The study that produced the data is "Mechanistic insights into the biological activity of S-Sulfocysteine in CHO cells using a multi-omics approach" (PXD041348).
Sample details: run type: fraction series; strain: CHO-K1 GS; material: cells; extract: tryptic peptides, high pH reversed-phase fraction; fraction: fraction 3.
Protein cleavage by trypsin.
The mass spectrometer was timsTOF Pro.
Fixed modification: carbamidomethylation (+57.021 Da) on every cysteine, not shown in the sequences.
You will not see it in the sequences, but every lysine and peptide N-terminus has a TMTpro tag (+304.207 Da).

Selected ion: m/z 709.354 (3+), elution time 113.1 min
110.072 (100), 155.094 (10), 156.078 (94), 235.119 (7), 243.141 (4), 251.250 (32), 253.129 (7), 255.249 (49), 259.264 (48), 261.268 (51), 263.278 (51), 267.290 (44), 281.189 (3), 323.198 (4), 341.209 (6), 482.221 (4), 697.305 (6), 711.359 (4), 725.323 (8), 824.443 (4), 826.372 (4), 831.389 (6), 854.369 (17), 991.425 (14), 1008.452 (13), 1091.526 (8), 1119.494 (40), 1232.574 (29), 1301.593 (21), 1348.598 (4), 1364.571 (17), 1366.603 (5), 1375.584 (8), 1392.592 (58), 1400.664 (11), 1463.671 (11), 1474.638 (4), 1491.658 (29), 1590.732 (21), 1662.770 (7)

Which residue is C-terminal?
Histidine, i.e. H.

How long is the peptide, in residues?
Number of residues: 15.

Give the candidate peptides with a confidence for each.
MCEEHQLCVVAVLPH 0.99

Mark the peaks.
| m/z | ion |
|---|---|
| 110.072 | imm. H |
| 156.078 | y1 |
| 235.119 | y2-H2O |
| 253.129 | y2 |
| 725.323 | b3 |
| 826.372 | a4 |
| 831.389 | b11++ |
| 854.369 | b4 |
| 991.425 | b5 |
| 1119.494 | b6 |
| 1232.574 | b7 |
| 1375.584 | b8-NH3 |
| 1392.592 | b8 |
| 1463.671 | a9 |
| 1474.638 | b9-NH3 |
| 1491.658 | b9 |
| 1590.732 | b10 |

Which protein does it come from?
Protein disulfide-isomerase A6 (Pdia6, A0A8C2MCQ6), residues 295 to 309 (shared; other genes: 1).

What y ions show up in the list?
y1 and y2.

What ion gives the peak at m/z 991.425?
The peak at m/z 991.425 is the ion b5, which here means the first 5 residues (MCEEH), charge 1+.

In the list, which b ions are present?
b3, b4, b5, b6, b7, b8, b9, b10 and b11.